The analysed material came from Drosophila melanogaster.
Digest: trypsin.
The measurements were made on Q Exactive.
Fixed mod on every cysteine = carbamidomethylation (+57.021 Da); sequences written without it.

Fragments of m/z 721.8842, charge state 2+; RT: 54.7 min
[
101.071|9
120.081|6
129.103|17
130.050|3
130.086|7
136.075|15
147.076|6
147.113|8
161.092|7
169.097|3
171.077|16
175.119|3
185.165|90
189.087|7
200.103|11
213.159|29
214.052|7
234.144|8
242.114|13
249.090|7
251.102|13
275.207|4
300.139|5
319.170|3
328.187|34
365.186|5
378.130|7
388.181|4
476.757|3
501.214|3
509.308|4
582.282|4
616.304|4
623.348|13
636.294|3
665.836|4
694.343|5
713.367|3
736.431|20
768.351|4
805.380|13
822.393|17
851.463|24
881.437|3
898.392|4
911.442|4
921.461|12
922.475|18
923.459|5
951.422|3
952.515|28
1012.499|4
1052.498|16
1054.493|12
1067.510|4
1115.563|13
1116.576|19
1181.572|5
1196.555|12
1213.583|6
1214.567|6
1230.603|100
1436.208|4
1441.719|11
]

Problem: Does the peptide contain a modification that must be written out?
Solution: No, there is none to report.

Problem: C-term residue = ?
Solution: Lysine [K].

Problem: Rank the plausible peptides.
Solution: LVDYTDINSFKK, 90%

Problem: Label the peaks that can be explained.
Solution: y10 at 1230.603 | a2 at 185.165 | b3 at 328.187 | b2 at 213.159 | y8 at 952.515 | y7 at 851.463 | y6 at 736.431 | y1-H2O at 129.103 | imm. Y at 136.075 | y9 at 1115.563 | y5 at 623.348 | y1 at 147.113 | y1-NH3 at 130.086 | imm. F at 120.081 | y10-NH3 at 1213.583 | y4 at 509.308 | y2 at 275.207 | p-NH3(2+) at 713.367 | y8(2+) at 476.757

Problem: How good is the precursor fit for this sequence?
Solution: Compared with the calculated m/z (721.8799), the error amounts to +5.9 ppm.

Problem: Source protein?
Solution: Male fertility factor kl5 (kl-5, Q5LJN5), residues 2792 to 2803.

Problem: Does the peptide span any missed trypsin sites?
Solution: Cleavage was missed after K11, for a total of 1.

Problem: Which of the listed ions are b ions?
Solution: b2 and b3.